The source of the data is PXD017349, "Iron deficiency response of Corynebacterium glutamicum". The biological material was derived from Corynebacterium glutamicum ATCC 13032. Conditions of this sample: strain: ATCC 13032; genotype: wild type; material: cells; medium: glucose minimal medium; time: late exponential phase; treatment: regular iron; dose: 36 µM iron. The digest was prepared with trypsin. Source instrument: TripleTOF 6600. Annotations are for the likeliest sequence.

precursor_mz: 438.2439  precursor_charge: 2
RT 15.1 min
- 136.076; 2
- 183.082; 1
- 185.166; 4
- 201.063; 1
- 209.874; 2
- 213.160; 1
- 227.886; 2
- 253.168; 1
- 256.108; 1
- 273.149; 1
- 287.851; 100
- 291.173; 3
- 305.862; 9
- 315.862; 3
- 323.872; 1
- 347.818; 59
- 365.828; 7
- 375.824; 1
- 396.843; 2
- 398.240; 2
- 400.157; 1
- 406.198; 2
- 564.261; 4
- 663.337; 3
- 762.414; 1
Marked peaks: [(291.173, "y3 +GSK"), (406.198, "y4 +D"), (564.261, "y6 +GT"), (663.337, "y7 +V"), (762.414, "y8 +V"), (213.160, "b2 +IV"), (185.166, "a2")]
Peptide: IVVGTDGSK
Chance of being right: 90%
Chemical formula: C37H66N10O14; Theoretical neutral mass: 874.4760 Da; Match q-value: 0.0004; Observed mass: 874.473 Da; Order not fixed by the main ion series: G4-T5, G7-K9